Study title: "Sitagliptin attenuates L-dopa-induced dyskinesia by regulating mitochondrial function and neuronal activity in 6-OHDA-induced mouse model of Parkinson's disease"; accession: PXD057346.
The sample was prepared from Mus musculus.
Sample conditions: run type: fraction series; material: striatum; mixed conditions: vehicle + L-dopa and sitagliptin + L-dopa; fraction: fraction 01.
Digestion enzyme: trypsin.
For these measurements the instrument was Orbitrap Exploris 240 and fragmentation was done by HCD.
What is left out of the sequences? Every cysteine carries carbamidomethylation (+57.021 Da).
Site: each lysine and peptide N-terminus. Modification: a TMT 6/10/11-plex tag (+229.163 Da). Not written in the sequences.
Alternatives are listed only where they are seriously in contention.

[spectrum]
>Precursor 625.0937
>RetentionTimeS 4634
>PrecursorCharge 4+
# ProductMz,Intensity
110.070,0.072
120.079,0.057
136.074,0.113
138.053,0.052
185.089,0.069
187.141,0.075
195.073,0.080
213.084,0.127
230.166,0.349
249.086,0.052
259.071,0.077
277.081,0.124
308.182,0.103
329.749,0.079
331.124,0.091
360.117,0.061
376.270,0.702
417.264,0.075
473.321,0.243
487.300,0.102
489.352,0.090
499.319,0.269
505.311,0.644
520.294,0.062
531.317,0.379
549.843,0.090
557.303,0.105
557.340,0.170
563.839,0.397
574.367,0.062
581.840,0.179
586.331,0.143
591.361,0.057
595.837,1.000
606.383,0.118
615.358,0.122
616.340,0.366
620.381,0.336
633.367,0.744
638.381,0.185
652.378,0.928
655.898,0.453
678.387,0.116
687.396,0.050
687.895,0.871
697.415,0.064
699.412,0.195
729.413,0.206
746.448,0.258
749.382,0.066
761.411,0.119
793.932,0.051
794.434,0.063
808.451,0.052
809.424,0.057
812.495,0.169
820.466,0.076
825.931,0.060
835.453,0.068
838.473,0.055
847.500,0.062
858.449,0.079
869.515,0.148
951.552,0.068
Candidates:
#1 KVM[+15.9949]LDELAM[+15.9949]ETLQEK 0.99
PTMs: oxidation on M3 and oxidation on M9; Elemental formula: C100[13C]12H192N21[15N]3O34S2; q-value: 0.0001; Organism: Mus musculus; Measured neutral mass: 2496.346 Da
Marked peaks: {"b6++": 595.837, "b7++": 652.378, "b8++": 687.895, "y3": 633.367, "y1": 376.270, "y2": 505.311, "b5++": 531.317, "y3-NH3": 616.340, "cleaved tag": 230.166, "y4": 746.448, "internal M[+15.9949]E": 277.081, "y3-H2O": 615.358, "b9++": 761.411, "y3-H2O++": 308.182, "y2-H2O": 487.300, "internal M[+15.9949]E-H2O": 259.071, "b3++": 417.264, "y5": 847.500, "b10++": 825.931, "internal M[+15.9949]E-CO": 249.086}